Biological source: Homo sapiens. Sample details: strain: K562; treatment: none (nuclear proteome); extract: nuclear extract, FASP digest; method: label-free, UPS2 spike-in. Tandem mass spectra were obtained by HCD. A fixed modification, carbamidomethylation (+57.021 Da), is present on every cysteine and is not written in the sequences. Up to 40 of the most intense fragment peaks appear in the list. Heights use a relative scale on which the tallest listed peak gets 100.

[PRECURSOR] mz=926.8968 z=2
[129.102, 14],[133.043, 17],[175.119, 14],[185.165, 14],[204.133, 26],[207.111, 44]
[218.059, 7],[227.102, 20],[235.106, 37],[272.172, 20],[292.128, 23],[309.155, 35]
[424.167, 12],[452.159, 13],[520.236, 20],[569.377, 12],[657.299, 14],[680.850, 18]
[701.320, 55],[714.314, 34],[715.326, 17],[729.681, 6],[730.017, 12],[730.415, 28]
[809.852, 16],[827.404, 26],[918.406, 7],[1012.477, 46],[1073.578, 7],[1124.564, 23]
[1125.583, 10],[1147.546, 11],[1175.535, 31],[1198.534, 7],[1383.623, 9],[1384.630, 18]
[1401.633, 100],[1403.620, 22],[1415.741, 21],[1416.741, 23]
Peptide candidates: {"SFGCPEYGQLGHNSDGK": 0.99}
PTMs: only the fixed ones; Molecular formula: C78H113N23O28S; Intensity explained: 64%; Backbone bonds with an ion: 10 of 16; Protein match: Protein RCC2 (RCC2, Q9P258); Location: 277-293; Species: Homo sapiens; Order not shown by the fragments: S1-F2, P5-E6, G8-Q9, N13-D15, G16-K17
What each peak is:
mz,ion
204.133,y(2)
520.236,y(5)
657.299,y(6)
714.314,y(7)
827.404,y(8)
1012.477,y(10)
1175.535,y(11)
1401.633,y(13)
701.320,y(13)^2+
809.852,y(15)^2+
235.106,b(2)
292.128,b(3)
452.159,b(4)
129.102,y(1)-H2O
1383.623,y(13)-H2O
1384.630,y(13)-NH3
207.111,a(2)
218.059,internal GC
227.102,internal PE
133.043,immonium C(cam)